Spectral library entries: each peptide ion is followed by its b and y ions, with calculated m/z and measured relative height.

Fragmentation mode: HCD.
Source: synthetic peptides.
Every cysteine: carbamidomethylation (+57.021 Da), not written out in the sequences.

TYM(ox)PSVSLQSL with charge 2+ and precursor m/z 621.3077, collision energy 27
132.102; 72 (y(1)) / 219.134; 100 (y(2))
347.193; 25 (y(3)) / 412.154; 26 (b(3))
547.309; 20 (y(5)) / 695.307; 29 (b(6))
782.339; 33 (b(7))

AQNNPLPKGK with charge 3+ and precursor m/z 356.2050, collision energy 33
147.113; 4 (y(1)) / 200.103; 17 (b(2))
204.134; 34 (y(2)) / 215.145; 2 (y(4)²⁺)
314.146; 4 (b(3)) / 320.213; 5 (y(6)²⁺)
332.229; 18 (y(3)) / 377.235; 1 (y(7)²⁺)
428.189; 23 (b(4)) / 429.282; 100 (y(4))
525.242; 5 (b(5)) / 542.366; 9 (y(5))
639.419; 19 (y(6)) / 753.462; 2 (y(7))
867.505; 1 (y(8))

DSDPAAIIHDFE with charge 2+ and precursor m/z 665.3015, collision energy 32
148.060; 22 (y(1)) / 203.066; 21 (b(2))
295.129; 12 (y(2)) / 318.093; 22 (b(3))
415.146; 13 (b(4)) / 486.183; 10 (b(5))
506.759; 100 (y(9)²⁺) / 547.215; 89 (y(4))
557.220; 26 (b(6)) / 660.299; 49 (y(5))
670.304; 10 (b(7)) / 773.383; 46 (y(6))
844.420; 67 (y(7)) / 915.457; 56 (y(8))
1012.510; 80 (y(9)) / 1035.474; 5 (b(10))
1127.537; 7 (y(10))

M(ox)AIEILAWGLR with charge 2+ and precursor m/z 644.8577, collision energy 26
175.119; 9 (y(1)) / 219.080; 49 (b(2))
288.203; 6 (y(2)) / 332.164; 74 (b(3))
345.224; 27 (y(3)) / 461.206; 30 (b(4))
531.304; 27 (y(4)) / 535.821; 3 (y(9)²⁺)
574.291; 19 (b(5)) / 602.341; 43 (y(5))
687.375; 11 (b(6)) / 715.425; 54 (y(6))
758.412; 9 (b(7)) / 828.509; 37 (y(7))
944.491; 4 (b(8)) / 957.552; 100 (y(8))
1070.636; 45 (y(9)) / 1141.673; 6 (y(10))

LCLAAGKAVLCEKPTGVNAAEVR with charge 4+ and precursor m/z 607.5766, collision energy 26
175.119; 13 (y(1)) / 273.156; 3 (y(5)²⁺)
274.122; 77 (b(2)) / 274.187; 17 (y(2))
330.177; 7 (y(6)²⁺) / 387.206; 15 (b(3))
403.230; 11 (y(3)) / 458.243; 6 (b(4))
474.267; 22 (y(4)) / 507.272; 14 (y(10)²⁺)
515.268; 4 (y(14)³⁺) / 545.304; 13 (y(5))
579.312; 9 (b(11)²⁺) / 586.302; 12 (b(6))
628.334; 7 (b(18)³⁺) / 633.675; 7 (y(18)³⁺)
652.013; 5 (b(19)³⁺) / 657.354; 19 (y(19)³⁺)
659.347; 21 (y(6)) / 675.692; 5 (b(20)³⁺)
681.034; 53 (y(20)³⁺) / 714.397; 5 (b(7))
715.856; 14 (y(13)²⁺) / 718.728; 100 (y(21)³⁺)
772.072; 24 (y(22)³⁺) / 772.398; 69 (y(14)²⁺)
806.931; 6 (b(15)²⁺) / 857.451; 10 (y(16)²⁺)
884.502; 5 (b(9)) / 1013.537; 16 (y(10))

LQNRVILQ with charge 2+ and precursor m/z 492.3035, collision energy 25
147.076; 71 (y(1)) / 242.150; 15 (b(2))
260.160; 53 (y(2)) / 306.185; 5 (b(5)²⁺)
356.193; 1 (b(3)) / 362.727; 14 (b(6)²⁺)
373.245; 3 (y(3)) / 419.269; 8 (b(7)²⁺)
435.761; 4 (y(7)²⁺) / 472.313; 1 (y(4))
512.294; 5 (b(4)) / 611.362; 18 (b(5))
628.414; 4 (y(5)) / 724.446; 91 (b(6))
742.457; 47 (y(6)) / 837.531; 100 (b(7))
870.516; 8 (y(7))

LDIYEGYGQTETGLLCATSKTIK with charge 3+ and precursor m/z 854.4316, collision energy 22
147.113; 1 (y(1)) / 229.118; 1 (b(2))
342.202; 3 (b(3)) / 505.266; 1 (b(4))
634.308; 2 (b(5)) / 691.330; 1 (b(6))
761.911; 1 (y(14)²⁺) / 825.940; 1 (y(15)²⁺)
854.451; 100 (y(16)²⁺) / 935.983; 3 (y(17)²⁺)
964.493; 14 (y(18)²⁺) / 1029.015; 11 (y(19)²⁺)
1110.546; 10 (y(20)²⁺) / 1167.088; 2 (y(21)²⁺)
1224.602; 1 (y(22)²⁺) / 1370.611; 1 (b(12))

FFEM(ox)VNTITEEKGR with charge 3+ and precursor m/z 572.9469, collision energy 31
175.119; 4 (y(1)) / 232.140; 9 (y(2))
295.144; 22 (b(2)) / 360.188; 11 (y(6)²⁺)
360.235; 12 (y(3)) / 416.730; 4 (y(7)²⁺)
424.187; 4 (b(3)) / 467.254; 6 (y(8)²⁺)
489.278; 15 (y(4)) / 524.275; 19 (y(9)²⁺)
571.222; 5 (b(4)) / 573.809; 20 (y(10)²⁺)
618.321; 20 (y(5)) / 647.327; 22 (y(11)²⁺)
670.291; 4 (b(5)) / 711.848; 37 (y(12)²⁺)
719.368; 100 (y(6)) / 784.333; 2 (b(6))
785.383; 12 (y(13)²⁺) / 832.452; 24 (y(7))
885.381; 5 (b(7)) / 933.500; 22 (y(8))
1047.543; 31 (y(9)) / 1146.611; 16 (y(10))

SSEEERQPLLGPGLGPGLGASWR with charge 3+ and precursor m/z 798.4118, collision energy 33
175.071; 5 (b(2)) / 175.119; 14 (y(1))
304.114; 2 (b(3)) / 361.198; 4 (y(2))
422.227; 26 (y(8)²⁺) / 423.683; 12 (b(7)²⁺)
433.157; 2 (b(4)) / 448.230; 7 (y(3))
450.738; 7 (y(9)²⁺) / 472.209; 8 (b(8)²⁺)
507.280; 1 (y(10)²⁺) / 519.267; 7 (y(4))
528.751; 9 (b(9)²⁺) / 576.289; 48 (y(5))
584.317; 34 (y(12)²⁺) / 612.828; 13 (y(13)²⁺)
613.804; 6 (b(11)²⁺) / 662.331; 1 (b(12)²⁺)
669.370; 1 (y(14)²⁺) / 689.373; 11 (y(6))
690.841; 7 (b(13)²⁺) / 718.300; 13 (b(6))
746.394; 17 (y(7)) / 747.383; 8 (b(14)²⁺)
774.438; 2 (y(16)²⁺) / 843.447; 78 (y(8))
846.359; 26 (b(7)) / 900.469; 100 (y(9))
916.518; 3 (y(18)²⁺) / 981.039; 3 (y(19)²⁺)
1013.553; 10 (y(10)) / 1045.561; 4 (y(20)²⁺)
1056.496; 23 (b(9)) / 1070.574; 14 (y(11))
1110.058; 2 (b(22)²⁺) / 1110.082; 2 (y(21)²⁺)
1167.627; 16 (y(12)) / 1169.580; 35 (b(10))
1224.648; 26 (y(13)) / 1226.601; 33 (b(11))
1337.732; 6 (y(14)) / 1380.675; 7 (b(13))
1493.759; 3 (b(14)) / 1550.781; 6 (b(15))

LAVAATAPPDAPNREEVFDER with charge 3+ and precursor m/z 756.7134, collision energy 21
175.119; 1 (y(1)) / 185.128; 18 (b(2))
284.197; 20 (b(3)) / 304.162; 9 (y(2))
355.234; 15 (b(4)) / 426.271; 13 (b(5))
527.319; 8 (b(6)) / 598.356; 13 (b(7))
645.807; 1 (y(10)²⁺) / 665.325; 1 (y(5))
681.326; 9 (y(11)²⁺) / 738.839; 1 (y(12)²⁺)
787.366; 2 (y(13)²⁺) / 794.368; 1 (y(6))
835.892; 100 (y(14)²⁺) / 871.411; 24 (y(15)²⁺)
921.935; 32 (y(16)²⁺) / 957.453; 22 (y(17)²⁺)
992.972; 20 (y(18)²⁺) / 1042.506; 4 (y(19)²⁺)
1078.024; 1 (y(20)²⁺)

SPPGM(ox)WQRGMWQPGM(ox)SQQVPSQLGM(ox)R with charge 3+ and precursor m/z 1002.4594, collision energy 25
175.119; 7 (y(1)) / 185.092; 11 (b(2))
379.176; 10 (y(3)) / 402.705; 8 (y(7)²⁺)
492.260; 5 (y(4)) / 665.795; 6 (b(11)²⁺)
729.824; 31 (b(12)²⁺) / 774.369; 100 (y(14)²⁺)
804.403; 98 (y(7)) / 838.398; 6 (y(15)²⁺)
880.379; 4 (b(15)²⁺) / 903.472; 21 (y(8))
923.895; 5 (b(16)²⁺) / 931.438; 10 (y(16)²⁺)
956.441; 6 (b(8)) / 987.924; 5 (b(17)²⁺)
1031.530; 14 (y(9)) / 1051.953; 11 (b(18)²⁺)
1101.488; 26 (b(19)²⁺) / 1144.503; 7 (b(10))
1246.621; 12 (y(11)) / 1330.582; 15 (b(11))
1411.143; 23 (y(24)²⁺) / 1458.641; 54 (b(12))
1547.730; 17 (y(14))

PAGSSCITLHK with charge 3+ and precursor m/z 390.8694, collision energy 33
147.113; 54 (y(1)) / 169.097; 43 (b(2))
226.119; 26 (b(3)) / 249.655; 11 (y(4)²⁺)
284.172; 100 (y(2)) / 313.151; 17 (b(4))
386.213; 12 (y(6)²⁺) / 397.256; 29 (y(3))
400.183; 17 (b(5)) / 429.729; 9 (y(7)²⁺)
473.245; 9 (y(8)²⁺) / 498.303; 98 (y(4))
501.755; 17 (y(9)²⁺) / 560.213; 25 (b(6))
611.388; 45 (y(5)) / 771.418; 18 (y(6))
858.450; 12 (y(7))

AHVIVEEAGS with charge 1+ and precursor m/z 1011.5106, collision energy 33
209.103; 58 (b(2)) / 308.172; 100 (b(3))
421.256; 35 (b(4)) / 520.324; 15 (b(5))
649.367; 8 (b(6)) / 778.409; 8 (b(7))
849.446; 2 (b(8))